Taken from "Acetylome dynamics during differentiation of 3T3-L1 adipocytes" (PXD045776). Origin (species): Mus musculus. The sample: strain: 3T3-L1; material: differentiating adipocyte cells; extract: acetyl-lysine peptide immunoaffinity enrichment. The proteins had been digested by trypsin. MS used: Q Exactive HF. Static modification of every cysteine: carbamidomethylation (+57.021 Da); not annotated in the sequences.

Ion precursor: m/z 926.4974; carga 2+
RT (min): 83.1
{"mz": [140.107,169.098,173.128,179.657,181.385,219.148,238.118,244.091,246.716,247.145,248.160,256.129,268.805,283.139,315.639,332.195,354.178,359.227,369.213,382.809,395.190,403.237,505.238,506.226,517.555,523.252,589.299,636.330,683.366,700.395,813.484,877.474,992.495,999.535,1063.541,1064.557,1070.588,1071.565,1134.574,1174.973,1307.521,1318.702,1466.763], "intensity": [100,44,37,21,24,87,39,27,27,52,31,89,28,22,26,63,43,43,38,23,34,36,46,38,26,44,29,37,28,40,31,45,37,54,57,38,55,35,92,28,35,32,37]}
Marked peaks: 1134.574 [y10], 256.129 [b3-H2O], 332.195 [internal FK(prop)], 1063.541 [y9], 1070.588 [b10-H2O], 999.535 [y9-CH4SO], 505.238 [y4-H2O], 877.474 [y7], 523.252 [y4], 169.098 [b2-H2O], 700.395 [b6-H2O], 506.226 [y4-NH3], 369.213 [b4-H2O], 636.330 [y5], 992.495 [y8], 1071.565 [b10-NH3], 395.190 [y3], 1318.702 [y11], 248.160 [y2]
Assignment: VSSIFK(prop)AADLQIQM(ox)TK
Conf.: 90%
Calculated monoisotopic mass: 1850.9812 Da
Precursor error: -0.5 ppm
Matched intensity: 51%
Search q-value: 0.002
Neutral mass: 1850.980 Da
Termini: one end was not made by the enzyme
Order not shown by the fragments: V1-F5, L10-Q11, T15-K16